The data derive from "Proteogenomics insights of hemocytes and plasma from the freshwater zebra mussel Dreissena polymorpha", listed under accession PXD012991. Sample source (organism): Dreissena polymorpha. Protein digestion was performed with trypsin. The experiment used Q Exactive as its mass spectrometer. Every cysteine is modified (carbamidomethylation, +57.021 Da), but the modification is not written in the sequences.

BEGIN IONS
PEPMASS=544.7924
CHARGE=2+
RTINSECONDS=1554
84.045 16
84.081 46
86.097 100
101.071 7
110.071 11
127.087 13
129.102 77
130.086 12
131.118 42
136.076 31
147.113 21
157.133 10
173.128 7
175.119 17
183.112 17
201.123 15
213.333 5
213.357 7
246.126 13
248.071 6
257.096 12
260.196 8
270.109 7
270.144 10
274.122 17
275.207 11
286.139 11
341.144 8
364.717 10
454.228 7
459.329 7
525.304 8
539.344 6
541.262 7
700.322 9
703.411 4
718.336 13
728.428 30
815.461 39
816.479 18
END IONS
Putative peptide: LCSPGDALKK - 99%
Molecular formula: C46H81N13O15S
Calculated mass: 1087.5696 Da
Precursor error: +0.6 ppm
Cleavages seen: 5 of 9
Stretches of unproven order: L1-C2, P4-D6, A7-L8
Assignments: 84.081 (immonium K-17); 86.097 (immonium L/I); 129.102 (y1-18); 130.086 (y1-17); 147.113 (y1); 246.126 (a2); 270.109 (int. PGD); 274.122 (b2); 275.207 (y2); 341.144 (int. PGDA); 364.717 (y7(2+)); 454.228 (int. PGDAL); 459.329 (y4); 728.428 (y7); 815.461 (y8)